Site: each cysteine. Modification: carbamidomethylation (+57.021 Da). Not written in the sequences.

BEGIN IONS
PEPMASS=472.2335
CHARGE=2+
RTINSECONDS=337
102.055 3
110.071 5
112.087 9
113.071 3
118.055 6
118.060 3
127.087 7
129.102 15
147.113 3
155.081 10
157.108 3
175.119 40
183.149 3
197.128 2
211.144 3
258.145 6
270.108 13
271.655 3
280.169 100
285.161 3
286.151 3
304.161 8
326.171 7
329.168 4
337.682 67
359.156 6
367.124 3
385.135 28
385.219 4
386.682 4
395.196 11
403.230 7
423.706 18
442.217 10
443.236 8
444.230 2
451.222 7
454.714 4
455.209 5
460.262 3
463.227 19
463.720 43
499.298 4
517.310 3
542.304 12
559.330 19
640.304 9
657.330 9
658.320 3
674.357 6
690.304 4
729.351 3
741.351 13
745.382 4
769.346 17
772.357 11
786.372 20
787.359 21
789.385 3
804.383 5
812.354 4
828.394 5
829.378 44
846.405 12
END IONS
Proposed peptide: PGDDVRER [confident]
Theoretical neutral mass: 942.4519 Da
Precursor error: +0.6 ppm
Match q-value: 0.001
Species: Homo sapiens
Precursor neutral mass: 942.452 Da
Ion assignments: 102.06 [imm(E)]; 112.09 [imm(R-NH3)]; 127.09 [a2]; 155.08 [b2]; 157.11 [y1-H2O]; 175.12 [y1]; 270.11 [b3]; 271.66 [y4-NH3++]; 280.17 [y4++]; 286.15 [y2-H2O]; 304.16 [y2]; 329.17 [y5-NH3++]; 337.68 [y5++]; 367.12 [b4-H2O]; 385.14 [b4]; 385.22 [int. VRE]; 386.68 [y6-NH3++]; 395.20 [y6++]; 423.71 [y7++]; 443.24 [y3-NH3]; 460.26 [y3]; 463.23 [p-H2O++]; 463.72 [p-NH3++]; 542.30 [y4-NH3]; 559.33 [y4]; 640.30 [b6]; 657.33 [y5-NH3]; 674.36 [y5]; 741.35 [a7]; 769.35 [b7]; 772.36 [y6-NH3]; 789.39 [y6]; 828.39 [y7-H2O]; 829.38 [y7-NH3]; 846.41 [y7]

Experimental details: Taxonomy: Homo sapiens. Proteolysis: trypsin. Tandem mass spectra were obtained on Q Exactive by means of HCD fragmentation.